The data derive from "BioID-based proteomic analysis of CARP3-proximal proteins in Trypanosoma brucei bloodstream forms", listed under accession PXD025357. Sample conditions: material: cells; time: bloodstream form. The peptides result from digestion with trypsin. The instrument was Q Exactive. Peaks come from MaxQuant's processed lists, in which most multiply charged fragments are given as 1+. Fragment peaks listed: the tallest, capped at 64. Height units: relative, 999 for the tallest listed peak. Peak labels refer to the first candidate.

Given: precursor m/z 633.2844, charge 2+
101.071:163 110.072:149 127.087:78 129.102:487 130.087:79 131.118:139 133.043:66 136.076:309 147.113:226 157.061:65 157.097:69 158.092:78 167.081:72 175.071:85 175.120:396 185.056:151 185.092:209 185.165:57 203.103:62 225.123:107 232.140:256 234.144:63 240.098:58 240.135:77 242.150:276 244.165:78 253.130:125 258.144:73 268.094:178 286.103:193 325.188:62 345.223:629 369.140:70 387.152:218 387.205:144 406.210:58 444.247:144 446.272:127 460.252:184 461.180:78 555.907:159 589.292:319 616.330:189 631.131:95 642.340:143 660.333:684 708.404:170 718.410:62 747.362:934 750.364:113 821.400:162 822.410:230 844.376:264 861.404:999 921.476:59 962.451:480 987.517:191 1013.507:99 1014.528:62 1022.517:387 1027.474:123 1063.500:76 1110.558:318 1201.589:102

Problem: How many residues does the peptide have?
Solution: 12 residues in total.

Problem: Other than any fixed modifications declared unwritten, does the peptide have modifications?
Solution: No modifications to list.

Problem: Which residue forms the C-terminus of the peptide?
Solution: That is arginine (R).

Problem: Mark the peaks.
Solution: 158.092 (y1-NH3), 175.071 (a2), 175.120 (y1), 185.056 (b2-H2O), 185.092 (TT-H2O internal), 203.103 (TT internal), 232.140 (y2), 286.103 (b3-H2O), 345.223 (y3), 387.152 (b4-H2O), 460.252 (y4), 589.292 (y5), 660.333 (y6), 747.362 (y7), 844.376 (y8-NH3), 861.404 (y8), 962.451 (y9), 1063.500 (y10)

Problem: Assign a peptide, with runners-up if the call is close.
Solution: DSTTNSAEDLGR
Estimated confidence: confident

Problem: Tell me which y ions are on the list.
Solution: y1, y2, y3, y4, y5, y6, y7, y8, y9 and y10.

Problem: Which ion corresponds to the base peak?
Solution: For m/z 861.404, the assignment is y8: the last 8 residues (NSAEDLGR), charge 1+.

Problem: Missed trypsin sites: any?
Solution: No site was missed.

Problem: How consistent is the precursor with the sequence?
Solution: The error is +0.9 ppm relative to the theoretical m/z of 633.2838.